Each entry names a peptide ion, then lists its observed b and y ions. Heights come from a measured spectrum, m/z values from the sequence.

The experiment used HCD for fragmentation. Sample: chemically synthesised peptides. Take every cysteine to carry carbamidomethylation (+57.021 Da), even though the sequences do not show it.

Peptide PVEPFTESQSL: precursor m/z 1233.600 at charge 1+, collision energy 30
	326.171 : 100 <b3>
	197.128 : 35 <b2>
	908.436 : 32 <y8>
	800.383 : 23 <b7>
	423.224 : 21 <b4>
	570.292 : 18 <b5>
	671.340 : 17 <b6>
	664.315 : 12 <y6>
	887.415 : 12 <b8>

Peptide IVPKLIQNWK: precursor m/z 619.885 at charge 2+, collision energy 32
	513.808 : 100 <y8++>
	1026.609 : 31 <y8>
	801.462 : 28 <y6>
	688.378 : 11 <y5>
	147.113 : 9 <y1>
	213.160 : 9 <b2>
	465.282 : 8 <y7++>
	929.557 : 7 <y7>
	575.294 : 5 <y4>
	333.192 : 3 <y2>
	447.235 : 3 <y3>

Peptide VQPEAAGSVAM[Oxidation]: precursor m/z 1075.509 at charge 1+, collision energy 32
	848.382 : 100 <y9>
	237.090 : 59 <y2>
	480.212 : 39 <y5>
	228.134 : 35 <b2>
	551.249 : 26 <y6>
	596.304 : 26 <b6>
	166.053 : 18 <y1>
	622.286 : 18 <y7>
	740.357 : 18 <b8>
	525.267 : 16 <b5>
	653.325 : 14 <b7>
	336.159 : 12 <y3>
	839.426 : 11 <b9>
	423.191 : 8 <y4>
	454.230 : 6 <b4>
	910.463 : 6 <b10>
	325.187 : 3 <b3>

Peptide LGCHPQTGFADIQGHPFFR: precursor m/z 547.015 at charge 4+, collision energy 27
	691.323 : 100 <y18+++>
	594.301 : 37 <y10++>
	566.309 : 35 <y4>
	672.316 : 25 <y17+++>
	573.286 : 24 <y15+++>
	558.783 : 22 <y9++>
	501.269 : 17 <y8++>
	667.836 : 17 <y11++>
	696.346 : 17 <y12++>
	171.113 : 15 <b2>
	859.426 : 15 <y15++>
	746.870 : 14 <y13++>
	760.389 : 12 <y6>
	347.160 : 9 <b6++>
	618.973 : 9 <y16+++>
	851.383 : 9 <b8>
	498.249 : 8 <y13+++>
	592.761 : 8 <b11++>
	444.727 : 7 <y7++>
	468.202 : 7 <b4>
	693.314 : 6 <b6>
	703.367 : 6 <y5>
	397.684 : 5 <b7++>
	888.448 : 5 <y7>
	175.119 : 4 <y1>
	499.729 : 4 <b9++>
	998.451 : 4 <b9>
	283.658 : 3 <y4++>
	352.187 : 3 <y5++>
	380.698 : 3 <y6++>
	426.195 : 3 <b8++>
	445.560 : 3 <y11+++>
	1116.558 : 2 <y9>